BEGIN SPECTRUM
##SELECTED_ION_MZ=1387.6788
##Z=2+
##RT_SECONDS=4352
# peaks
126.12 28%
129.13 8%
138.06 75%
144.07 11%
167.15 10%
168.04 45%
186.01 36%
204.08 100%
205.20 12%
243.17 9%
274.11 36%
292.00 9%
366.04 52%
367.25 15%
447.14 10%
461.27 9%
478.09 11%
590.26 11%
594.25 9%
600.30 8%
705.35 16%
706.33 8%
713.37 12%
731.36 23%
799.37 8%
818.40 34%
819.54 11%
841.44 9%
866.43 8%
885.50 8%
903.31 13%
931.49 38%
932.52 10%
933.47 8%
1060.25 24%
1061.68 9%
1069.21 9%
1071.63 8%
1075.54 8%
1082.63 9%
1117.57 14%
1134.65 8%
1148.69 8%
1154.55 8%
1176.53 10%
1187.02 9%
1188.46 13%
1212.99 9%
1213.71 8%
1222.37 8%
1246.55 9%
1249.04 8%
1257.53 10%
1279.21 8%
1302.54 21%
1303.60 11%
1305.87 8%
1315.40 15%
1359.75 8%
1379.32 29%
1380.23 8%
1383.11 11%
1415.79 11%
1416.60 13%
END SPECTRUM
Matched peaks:
931.49	b9
818.40	b8
731.36	y6
1302.54	y11
705.35	b7
1117.57	b10
1188.46	y10
713.37	y6-H2O
1303.60	y11 iso1
1415.79	y12
590.26	b6
819.54	b8 iso1
447.14	y4
932.52	b9 iso1
1246.55	b11
594.25	y5
461.27	b5
1359.75	b12
706.33	b7 iso1
129.13	y1-H2O
Match: SMGGKEDLIWELLNQAQ[Deamidated]EHFGKDK
Chance of being right: 85%
Also possible: SMGGKEDLIWELLNQ[Deamidated]AQEHFGKDK 10%
Precursor mass error: +1.8 ppm
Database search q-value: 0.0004
Protein's organism: Homo sapiens
Observed mass: 2773.343 Da
Order not shown by the fragments: S1-K5, Q15-E18, G21-K24

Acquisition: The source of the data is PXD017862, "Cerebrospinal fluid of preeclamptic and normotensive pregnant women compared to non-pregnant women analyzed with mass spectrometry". Organism: Homo sapiens. The study asks whether pregnancy-related proteins in cerebrospinal fluid are associated with preeclampsia. CSF collected at spinal anesthesia from preeclamptic women, normotensive pregnant women and non-pregnant women was compared by label-free proteomics. Conditions of this sample: material: cerebrospinal fluid. Digestion protease: trypsin. Mass spectrometer Orbitrap Fusion Lumos, fragmentation HCD. MS2 resolution: low (0.5 m/z tolerance).